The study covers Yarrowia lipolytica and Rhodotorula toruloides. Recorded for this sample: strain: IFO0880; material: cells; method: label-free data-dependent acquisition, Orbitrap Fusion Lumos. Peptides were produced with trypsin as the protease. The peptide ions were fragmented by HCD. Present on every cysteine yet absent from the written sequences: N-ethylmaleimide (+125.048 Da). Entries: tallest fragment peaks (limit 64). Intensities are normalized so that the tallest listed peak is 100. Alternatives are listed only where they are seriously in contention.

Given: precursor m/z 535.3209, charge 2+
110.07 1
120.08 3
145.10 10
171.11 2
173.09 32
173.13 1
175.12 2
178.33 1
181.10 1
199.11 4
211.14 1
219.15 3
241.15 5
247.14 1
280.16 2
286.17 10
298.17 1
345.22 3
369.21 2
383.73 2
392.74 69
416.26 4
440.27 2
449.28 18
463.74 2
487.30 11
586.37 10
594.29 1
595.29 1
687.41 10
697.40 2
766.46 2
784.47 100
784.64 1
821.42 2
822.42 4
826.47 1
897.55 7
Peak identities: y1 +R = 175.12; y3 +GL = 345.22; y4 +A = 416.26; y5 +A = 487.30; y6 +V = 586.37; y7 +T = 687.41; y8 +P = 784.47; y8(2+) = 392.74; y9 +L = 897.55; y9(2+) = 449.28; b2 +TA = 173.09; b3 +L = 286.17; y8-H2O = 766.46; y8-H2O(2+) = 383.73; y9-H2O(2+) = 440.27; a2 = 145.10; internal-VA = 171.11; internal-PT-H2O = 181.10; internal-PT = 199.11; internal-LP = 211.14; internal-PTV-H2O = 280.16; internal-PTV = 298.17; internal-PTVA = 369.21
Possible peptides:
1. TALPTVAAGLR (confidence 99%)
Modified residues: none | Elemental formula: C47H84N14O14 | Calculated mass: 1068.6291 Da | Mass error: -1.8 ppm | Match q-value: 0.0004 | Observed mass: 1068.627 Da | Order not fixed by the main ion series: T1-A2, G9-L10